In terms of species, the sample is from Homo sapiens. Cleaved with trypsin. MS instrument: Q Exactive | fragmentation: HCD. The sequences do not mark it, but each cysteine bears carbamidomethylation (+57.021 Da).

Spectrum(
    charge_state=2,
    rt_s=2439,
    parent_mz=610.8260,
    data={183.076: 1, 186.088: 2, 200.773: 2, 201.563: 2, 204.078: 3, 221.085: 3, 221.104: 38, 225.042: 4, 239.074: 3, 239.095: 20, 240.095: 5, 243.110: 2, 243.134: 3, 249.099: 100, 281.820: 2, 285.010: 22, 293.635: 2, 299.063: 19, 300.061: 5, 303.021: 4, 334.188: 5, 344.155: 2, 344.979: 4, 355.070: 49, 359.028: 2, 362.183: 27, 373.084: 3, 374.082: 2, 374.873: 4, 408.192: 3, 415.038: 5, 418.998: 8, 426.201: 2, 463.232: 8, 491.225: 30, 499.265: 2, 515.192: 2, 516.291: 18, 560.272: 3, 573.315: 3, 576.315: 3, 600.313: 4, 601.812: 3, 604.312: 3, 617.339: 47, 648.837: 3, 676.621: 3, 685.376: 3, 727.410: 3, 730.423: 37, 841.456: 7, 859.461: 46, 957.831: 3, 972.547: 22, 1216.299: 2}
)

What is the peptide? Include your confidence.
1. (-17.03)-QHLEITGGQVR (confidence 99%)

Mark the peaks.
{"186.088": "int. GQ", "221.104": "a2", "243.110": "int. GGQ", "243.134": "int. LE", "249.099": "b2", "334.188": "a3", "344.155": "int. TGGQ", "362.183": "b3", "463.232": "a4", "491.225": "b4", "499.265": "y5-NH3", "516.291": "y5", "576.315": "a5", "600.313": "y6-NH3", "601.812": "parent-H2O++", "604.312": "b5", "617.339": "y6", "730.423": "y7", "841.456": "y8-H2O", "859.461": "y8", "972.547": "y9"}